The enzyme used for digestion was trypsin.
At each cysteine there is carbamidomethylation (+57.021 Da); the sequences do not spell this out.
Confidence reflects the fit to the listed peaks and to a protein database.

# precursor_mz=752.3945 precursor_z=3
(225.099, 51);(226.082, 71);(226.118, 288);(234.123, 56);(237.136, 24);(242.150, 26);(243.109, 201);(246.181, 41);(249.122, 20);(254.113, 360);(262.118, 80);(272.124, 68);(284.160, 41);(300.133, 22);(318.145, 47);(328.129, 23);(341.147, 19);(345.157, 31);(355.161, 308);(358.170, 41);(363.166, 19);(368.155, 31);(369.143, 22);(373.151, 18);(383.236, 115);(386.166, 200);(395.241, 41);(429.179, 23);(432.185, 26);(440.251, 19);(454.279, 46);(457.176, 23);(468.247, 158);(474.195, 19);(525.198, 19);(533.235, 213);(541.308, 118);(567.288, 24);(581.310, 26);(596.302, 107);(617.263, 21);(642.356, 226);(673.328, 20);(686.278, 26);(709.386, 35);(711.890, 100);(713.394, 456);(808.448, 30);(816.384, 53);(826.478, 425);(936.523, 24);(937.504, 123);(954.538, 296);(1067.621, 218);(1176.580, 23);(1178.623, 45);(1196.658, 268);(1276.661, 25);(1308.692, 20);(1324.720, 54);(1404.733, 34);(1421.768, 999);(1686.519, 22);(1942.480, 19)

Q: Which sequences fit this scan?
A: [+42.0106]-TQNFTSLPQELQLATSAHVK, 99%

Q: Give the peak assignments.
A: int. PQ (226.118); int. NF-28 (234.123); int. HV (237.136); int. LQ (242.150); int. QN (243.109); y2 (246.181); int. FT (249.122); b2-18 (254.113); int. NF (262.118); b2 (272.124); int. NFT-18 (345.157); int. PQE (355.161); a3 (358.170); int. NFT (363.166); b3-18 (368.155); b3-17 (369.143); y3 (383.236); b3 (386.166); y4 (454.279); int. LPQE (468.247); b4 (533.235); y5 (541.308); int. PQELQ (596.302); b5-17 (617.263); y6 (642.356); int. PQELQL (709.386); y7 (713.394); b7-18 (816.384); y8 (826.478); y9-18 (936.523); y9-17 (937.504); y9 (954.538); y10 (1067.621); y11 (1196.658); y12 (1324.720); y13-17 (1404.733); y13 (1421.768)

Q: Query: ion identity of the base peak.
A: You are looking at y13 at m/z 1421.768, which corresponds to the last 13 residues (PQELQLATSAHVK), charge 1+.